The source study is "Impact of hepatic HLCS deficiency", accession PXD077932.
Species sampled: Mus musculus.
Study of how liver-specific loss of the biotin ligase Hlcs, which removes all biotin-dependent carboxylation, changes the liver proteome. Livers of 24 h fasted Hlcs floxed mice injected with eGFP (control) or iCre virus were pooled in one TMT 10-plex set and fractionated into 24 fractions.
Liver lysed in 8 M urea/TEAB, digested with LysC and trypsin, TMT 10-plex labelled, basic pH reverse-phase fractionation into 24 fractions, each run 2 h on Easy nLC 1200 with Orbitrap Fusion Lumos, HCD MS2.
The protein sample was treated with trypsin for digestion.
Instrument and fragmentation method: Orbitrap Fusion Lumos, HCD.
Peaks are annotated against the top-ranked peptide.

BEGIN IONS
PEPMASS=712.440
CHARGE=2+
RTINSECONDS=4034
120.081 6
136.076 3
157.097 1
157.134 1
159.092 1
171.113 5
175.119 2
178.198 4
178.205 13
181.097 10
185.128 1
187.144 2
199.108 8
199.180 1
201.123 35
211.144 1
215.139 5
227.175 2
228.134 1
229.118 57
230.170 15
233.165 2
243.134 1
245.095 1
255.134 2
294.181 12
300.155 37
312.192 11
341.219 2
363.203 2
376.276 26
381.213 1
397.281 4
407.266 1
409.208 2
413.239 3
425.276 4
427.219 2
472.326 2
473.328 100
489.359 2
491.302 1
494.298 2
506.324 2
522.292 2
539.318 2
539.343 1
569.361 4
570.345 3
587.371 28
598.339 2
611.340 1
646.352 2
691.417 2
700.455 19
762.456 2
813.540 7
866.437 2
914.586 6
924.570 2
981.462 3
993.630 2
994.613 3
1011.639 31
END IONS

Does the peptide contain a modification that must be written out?
Yes, record a TMT 6/10/11-plex tag on K11.

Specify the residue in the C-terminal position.
That is lysine (K).

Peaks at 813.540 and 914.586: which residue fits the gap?
The peaks are 101.046 apart, matching threonine (T) with residue mass 101.048.

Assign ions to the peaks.
157.134  internal LA-CO
171.113  internal PT-CO
181.097  internal PT-H2O
185.128  internal LA
187.144  internal TL-CO
199.108  internal PT
199.180  internal LL-CO
201.123  a2
211.144  internal LP
215.139  internal TL
227.175  internal LL
228.134  internal LN
229.118  b2
230.170  tag ion
294.181  internal LPT-H2O
300.155  b3
312.192  internal LPT
341.219  internal LLN
376.276  y1
413.239  b4
425.276  internal LPTL
473.328  y2
506.324  y7++
539.318  internal PTLLN
569.361  y3-H2O
570.345  y3-NH3
587.371  y3
611.340  b6
700.455  y4
813.540  y5
914.586  y6
993.630  y7-H2O
994.613  y7-NH3
1011.639  y7

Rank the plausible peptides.
DLALPTLLNPK[TMT6plex]
Match confidence: confident

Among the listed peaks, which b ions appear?
b2, b3, b4 and b6.

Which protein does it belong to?
Mannosyl-oligosaccharide glucosidase (Mogs, Q80UM7), residues 563 to 573.

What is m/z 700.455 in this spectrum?
What appears at m/z 700.455 is y4, namely the last 4 residues (LNPK), charge 1+.